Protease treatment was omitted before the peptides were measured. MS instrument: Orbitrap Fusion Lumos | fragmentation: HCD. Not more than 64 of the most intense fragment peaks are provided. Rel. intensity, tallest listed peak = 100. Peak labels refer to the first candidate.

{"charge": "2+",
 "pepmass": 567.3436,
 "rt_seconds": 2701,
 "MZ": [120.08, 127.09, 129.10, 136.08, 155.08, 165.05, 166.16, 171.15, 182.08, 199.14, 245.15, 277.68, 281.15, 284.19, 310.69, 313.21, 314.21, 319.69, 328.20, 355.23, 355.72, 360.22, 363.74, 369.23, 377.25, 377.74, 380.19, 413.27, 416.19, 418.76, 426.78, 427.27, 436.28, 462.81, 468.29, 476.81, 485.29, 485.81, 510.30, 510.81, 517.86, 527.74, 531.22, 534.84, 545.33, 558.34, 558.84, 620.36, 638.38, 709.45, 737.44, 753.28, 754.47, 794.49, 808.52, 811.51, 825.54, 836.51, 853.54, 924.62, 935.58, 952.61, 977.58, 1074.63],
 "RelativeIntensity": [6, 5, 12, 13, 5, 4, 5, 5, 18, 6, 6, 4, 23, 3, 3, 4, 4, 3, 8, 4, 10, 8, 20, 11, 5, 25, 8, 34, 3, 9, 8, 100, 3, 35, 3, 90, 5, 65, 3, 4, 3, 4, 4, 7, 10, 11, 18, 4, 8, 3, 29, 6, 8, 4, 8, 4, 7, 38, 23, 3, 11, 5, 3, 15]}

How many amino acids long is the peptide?
Residue count: 9.

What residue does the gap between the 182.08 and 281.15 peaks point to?
Subtraction gives 99.07, which matches the residue mass of valine (V) (99.07).

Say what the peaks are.
182.08 = y(1), 281.15 = y(2), 977.58 = y(8), 313.21 = b(2), 277.68 = b(4) 2+, 328.20 = b(5) 2+, 754.47 = b(6), 377.74 = b(6) 2+, 853.54 = b(7), 427.27 = b(7) 2+, 952.61 = b(8), 476.81 = b(8) 2+, 638.38 = b(5)-NH3, 319.69 = b(5)-NH3 2+, 737.44 = b(6)-NH3, 369.23 = b(6)-NH3 2+, 836.51 = b(7)-NH3, 418.76 = b(7)-NH3 2+, 935.58 = b(8)-NH3, 468.29 = b(8)-NH3 2+, 825.54 = a(7), 558.34 = parent-H2O 2+, 171.15 = int(VV-CO), 199.14 = int(VV), 136.08 = Y immonium

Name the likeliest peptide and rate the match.
1. RRLQTVVVY (0.99)